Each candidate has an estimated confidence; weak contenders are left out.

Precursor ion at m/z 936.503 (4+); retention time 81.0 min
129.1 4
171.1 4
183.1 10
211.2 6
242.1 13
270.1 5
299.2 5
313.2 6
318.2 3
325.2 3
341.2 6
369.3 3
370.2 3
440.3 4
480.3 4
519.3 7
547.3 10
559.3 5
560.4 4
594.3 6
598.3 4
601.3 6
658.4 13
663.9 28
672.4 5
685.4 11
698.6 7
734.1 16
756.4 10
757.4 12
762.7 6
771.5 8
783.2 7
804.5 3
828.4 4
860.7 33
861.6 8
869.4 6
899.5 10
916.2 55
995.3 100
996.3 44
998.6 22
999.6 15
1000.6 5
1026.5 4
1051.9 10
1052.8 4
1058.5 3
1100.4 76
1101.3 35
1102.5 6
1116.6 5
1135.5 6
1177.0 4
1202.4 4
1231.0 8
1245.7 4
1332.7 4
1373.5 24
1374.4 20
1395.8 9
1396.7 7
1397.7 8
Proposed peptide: VAAVGPYIQVPSTGGFPLPGDPVKPQSLTIASSAAHGR [confident]
Modified residues: none
Monoisotopic mass: 3741.9842 Da
Share of listed intensity explained: 66%
Backbone bonds with an ion: 22 of 37
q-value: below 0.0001
From protein: Apoptosis-stimulating of p53 protein 1 (Ppp1r13b, Q62415)
Protein positions: 343-380
Protein's organism: Mus musculus
Identified fragments: 171.1 b2, 242.1 b3, 341.2 b4, 369.3 y3, 440.3 y4, 598.3 y6, 658.4 b7, 663.9 y20^3+, 685.4 y7, 698.6 y14^2+, 734.1 y22^3+, 756.4 y8, 762.7 y15^2+, 771.5 b8, 860.7 y17^2+, 869.4 y9, 899.5 b9, 916.2 y28^3+, 995.3 y20^2+, 998.6 b10, 999.6 b10 M+1, 1051.9 y21^2+, 1100.4 y22^2+, 1202.4 y24^2+, 1231.0 y25^2+, 1373.5 y28^2+, 1395.8 y14, 1396.7 y14 M+1, 1397.7 b15

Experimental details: The sample was sourced from Mus musculus. The study examines the order of chromatin and transcription changes during X chromosome loss of activity, induced by doxycycline-driven Xist expression in female mouse embryonic stem cells. To find HDAC3 interaction partners, anti-FLAG immunoprecipitations from endogenously 3xFLAG-tagged HDAC3 cells were compared with untagged parental cells by label-free mass spectrometry, in five replicates each. Sample conditions: strain: TX1072 female embryonic stem cell line or derived clone; material: embryonic stem cell nuclear extract; extract: anti-FLAG immunoprecipitation, on-bead digest. enzyme=trypsin. Instrument = Orbitrap Fusion; fragmentation = HCD. Fragments were measured at unit resolution, so match them within 0.5 m/z.